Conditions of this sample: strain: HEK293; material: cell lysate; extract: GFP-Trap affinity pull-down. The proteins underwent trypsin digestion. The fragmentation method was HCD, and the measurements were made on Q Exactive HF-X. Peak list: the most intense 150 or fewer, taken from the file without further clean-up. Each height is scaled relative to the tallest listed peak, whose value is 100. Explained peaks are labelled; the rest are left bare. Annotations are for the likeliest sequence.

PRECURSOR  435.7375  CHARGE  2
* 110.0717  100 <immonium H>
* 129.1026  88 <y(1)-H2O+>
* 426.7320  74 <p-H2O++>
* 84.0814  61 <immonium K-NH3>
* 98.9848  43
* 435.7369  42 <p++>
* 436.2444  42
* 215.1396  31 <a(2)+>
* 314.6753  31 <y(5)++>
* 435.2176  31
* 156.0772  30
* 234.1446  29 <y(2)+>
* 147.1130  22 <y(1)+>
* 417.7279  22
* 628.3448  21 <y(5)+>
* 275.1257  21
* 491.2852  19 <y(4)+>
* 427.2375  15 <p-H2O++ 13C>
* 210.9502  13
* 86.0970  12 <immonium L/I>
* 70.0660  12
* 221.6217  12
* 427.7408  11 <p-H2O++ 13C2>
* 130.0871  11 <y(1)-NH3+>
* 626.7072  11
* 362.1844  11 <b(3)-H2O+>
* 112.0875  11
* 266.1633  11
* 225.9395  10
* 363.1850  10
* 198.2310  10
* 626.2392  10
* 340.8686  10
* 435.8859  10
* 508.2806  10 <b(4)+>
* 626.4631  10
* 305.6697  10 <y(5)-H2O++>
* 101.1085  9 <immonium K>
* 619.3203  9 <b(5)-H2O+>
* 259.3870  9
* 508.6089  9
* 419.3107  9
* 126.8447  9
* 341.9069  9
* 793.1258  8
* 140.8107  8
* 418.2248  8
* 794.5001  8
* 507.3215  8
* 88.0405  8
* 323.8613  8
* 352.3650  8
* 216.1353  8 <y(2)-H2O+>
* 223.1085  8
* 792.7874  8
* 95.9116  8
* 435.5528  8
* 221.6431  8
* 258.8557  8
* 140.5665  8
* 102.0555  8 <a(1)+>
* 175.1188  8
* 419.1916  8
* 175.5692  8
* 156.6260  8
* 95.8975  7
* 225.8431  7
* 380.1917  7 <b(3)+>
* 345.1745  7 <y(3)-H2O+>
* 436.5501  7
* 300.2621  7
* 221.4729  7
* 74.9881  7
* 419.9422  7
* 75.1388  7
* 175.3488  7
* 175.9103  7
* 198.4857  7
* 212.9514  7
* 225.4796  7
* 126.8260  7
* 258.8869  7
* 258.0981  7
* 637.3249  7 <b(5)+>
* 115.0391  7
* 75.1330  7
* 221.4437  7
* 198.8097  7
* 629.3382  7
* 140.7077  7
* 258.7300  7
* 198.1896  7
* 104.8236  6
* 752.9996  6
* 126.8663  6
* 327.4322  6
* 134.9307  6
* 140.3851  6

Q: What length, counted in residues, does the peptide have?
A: The peptide is 7 residues long.

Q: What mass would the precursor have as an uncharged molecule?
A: Subtract 1.00728 from the m/z and multiply the result by 2: 869.460 Da.

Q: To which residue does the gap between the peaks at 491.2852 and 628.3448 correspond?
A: A residue mass of 137.0589, that of histidine (H), matches the observed gap of 137.0596.

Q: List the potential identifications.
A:
1. ELHKESK (prob. 95%)